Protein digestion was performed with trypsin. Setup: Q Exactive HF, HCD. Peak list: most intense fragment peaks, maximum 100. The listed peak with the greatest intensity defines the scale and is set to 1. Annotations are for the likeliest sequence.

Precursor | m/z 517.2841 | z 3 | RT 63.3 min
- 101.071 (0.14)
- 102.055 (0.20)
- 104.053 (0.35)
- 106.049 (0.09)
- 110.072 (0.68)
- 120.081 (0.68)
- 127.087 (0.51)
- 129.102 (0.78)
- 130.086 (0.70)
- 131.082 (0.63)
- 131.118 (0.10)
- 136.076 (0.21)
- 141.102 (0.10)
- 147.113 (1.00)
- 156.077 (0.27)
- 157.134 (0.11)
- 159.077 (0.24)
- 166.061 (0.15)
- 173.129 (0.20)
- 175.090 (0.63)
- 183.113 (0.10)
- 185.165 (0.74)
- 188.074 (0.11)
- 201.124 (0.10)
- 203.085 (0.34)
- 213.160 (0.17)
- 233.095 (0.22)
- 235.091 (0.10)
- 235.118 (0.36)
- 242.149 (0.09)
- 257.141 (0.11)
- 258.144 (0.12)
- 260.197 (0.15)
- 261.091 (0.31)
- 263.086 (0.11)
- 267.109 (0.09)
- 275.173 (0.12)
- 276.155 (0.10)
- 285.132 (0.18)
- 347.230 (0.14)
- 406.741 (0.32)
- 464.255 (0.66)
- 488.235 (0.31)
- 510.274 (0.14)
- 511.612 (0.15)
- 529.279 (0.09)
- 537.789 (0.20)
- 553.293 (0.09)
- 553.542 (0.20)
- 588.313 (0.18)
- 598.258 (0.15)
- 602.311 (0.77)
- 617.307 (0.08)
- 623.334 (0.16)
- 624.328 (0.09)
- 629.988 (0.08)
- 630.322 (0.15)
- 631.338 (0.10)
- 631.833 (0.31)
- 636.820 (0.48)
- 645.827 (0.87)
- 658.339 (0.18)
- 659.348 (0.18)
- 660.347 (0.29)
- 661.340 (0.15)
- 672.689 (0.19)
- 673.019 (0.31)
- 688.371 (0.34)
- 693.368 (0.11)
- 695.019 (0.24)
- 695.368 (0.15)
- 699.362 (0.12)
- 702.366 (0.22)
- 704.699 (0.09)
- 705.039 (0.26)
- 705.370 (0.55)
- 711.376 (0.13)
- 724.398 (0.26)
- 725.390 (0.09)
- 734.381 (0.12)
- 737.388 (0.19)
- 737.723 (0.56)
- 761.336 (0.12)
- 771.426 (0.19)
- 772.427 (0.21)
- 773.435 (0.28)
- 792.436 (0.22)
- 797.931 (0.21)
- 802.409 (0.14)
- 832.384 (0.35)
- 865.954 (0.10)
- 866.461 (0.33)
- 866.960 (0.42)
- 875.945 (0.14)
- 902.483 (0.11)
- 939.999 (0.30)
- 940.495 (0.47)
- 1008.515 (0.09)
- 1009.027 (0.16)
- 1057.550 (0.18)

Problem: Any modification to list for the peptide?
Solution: No modification to report.

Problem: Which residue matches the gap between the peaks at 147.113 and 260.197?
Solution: Peak-to-peak difference 113.084; matches leucine or isoleucine (L/I), residue mass 113.084.

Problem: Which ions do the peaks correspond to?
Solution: y1 +K at 147.11 | y2 +L at 260.20 | y3 +S at 347.23 | y5 +FE at 623.33 | b7(2+) at 406.74 | b8(2+) +D at 464.26 | b9(2+) +F at 537.79 | b10(2+) +E at 602.31 | b11(2+) +S at 645.83 | b12(2+) +L at 702.37 | y1-H2O at 129.10 | y1-NH3 at 130.09 | y12-H2O(2+) at 688.37 | b9-NH3 at 1057.55 | b9-NH3(2+) at 529.28 | b11-H2O(2+) at 636.82 | b12-H2O(2+) at 693.37 | precursor-NH3(3+) at 511.61 | immonium E at 102.06 | immonium F at 120.08

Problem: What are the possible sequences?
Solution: {"RTRLGLDDFESLK": "confident"}

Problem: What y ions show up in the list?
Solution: y1, y2, y3 and y5.

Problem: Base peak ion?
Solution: The peak at m/z 147.113 is assigned to y1, which represents the last residue (K), charge 1+.

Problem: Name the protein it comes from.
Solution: Serine/threonine-protein kinase 38-like (Stk38l, Q7TSE6), residues 82 to 94.

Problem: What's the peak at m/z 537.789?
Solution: m/z 537.789 corresponds to b9(2+), i.e. the first 9 residues (RTRLGLDDF), charge 2+.